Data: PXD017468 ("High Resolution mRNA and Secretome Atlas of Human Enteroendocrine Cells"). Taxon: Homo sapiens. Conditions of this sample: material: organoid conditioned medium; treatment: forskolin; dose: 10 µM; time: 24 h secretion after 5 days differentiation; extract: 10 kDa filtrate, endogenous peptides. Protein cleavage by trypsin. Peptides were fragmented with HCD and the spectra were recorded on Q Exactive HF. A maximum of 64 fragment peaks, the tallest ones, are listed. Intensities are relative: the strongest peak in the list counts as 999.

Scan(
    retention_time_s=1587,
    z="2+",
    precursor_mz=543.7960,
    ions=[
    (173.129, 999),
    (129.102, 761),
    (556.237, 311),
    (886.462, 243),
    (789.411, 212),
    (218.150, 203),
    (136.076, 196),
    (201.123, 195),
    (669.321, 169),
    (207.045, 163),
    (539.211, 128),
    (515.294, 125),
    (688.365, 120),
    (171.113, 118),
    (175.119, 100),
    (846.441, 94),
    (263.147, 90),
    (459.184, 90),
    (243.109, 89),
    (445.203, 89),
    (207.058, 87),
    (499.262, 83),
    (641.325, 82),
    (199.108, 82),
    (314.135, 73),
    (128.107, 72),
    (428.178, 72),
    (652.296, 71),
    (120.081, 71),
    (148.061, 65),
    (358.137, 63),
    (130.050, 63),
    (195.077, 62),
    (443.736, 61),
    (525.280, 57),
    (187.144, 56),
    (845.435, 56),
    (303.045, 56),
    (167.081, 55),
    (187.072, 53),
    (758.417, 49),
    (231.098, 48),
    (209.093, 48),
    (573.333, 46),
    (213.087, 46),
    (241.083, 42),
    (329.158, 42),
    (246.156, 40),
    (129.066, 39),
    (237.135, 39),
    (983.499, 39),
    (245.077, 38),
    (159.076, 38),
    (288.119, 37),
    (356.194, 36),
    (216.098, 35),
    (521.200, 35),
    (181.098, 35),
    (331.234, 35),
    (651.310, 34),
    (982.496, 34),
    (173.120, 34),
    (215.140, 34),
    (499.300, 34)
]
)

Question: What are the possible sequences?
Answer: SIPTDNQIKA [99%]

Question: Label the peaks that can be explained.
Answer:
173.13  a(2)
201.12  b(2)
218.15  y(2)
314.14  PTD internal
331.23  y(3)
356.19  NQI internal
358.14  DNQ internal
428.18  PTDN internal
443.74  y(8)(2+)
459.18  TDNQ internal
556.24  PTDNQ internal
573.33  y(5)
669.32  PTDNQI internal
688.37  y(6)
789.41  y(7)
886.46  y(8)

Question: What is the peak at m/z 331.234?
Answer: m/z 331.234 is assigned as y(3), that is, the last 3 residues (IKA), charge 1+.

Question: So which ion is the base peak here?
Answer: m/z 173.129 = a(2); the first 2 residues (SI), charge 1+, minus CO.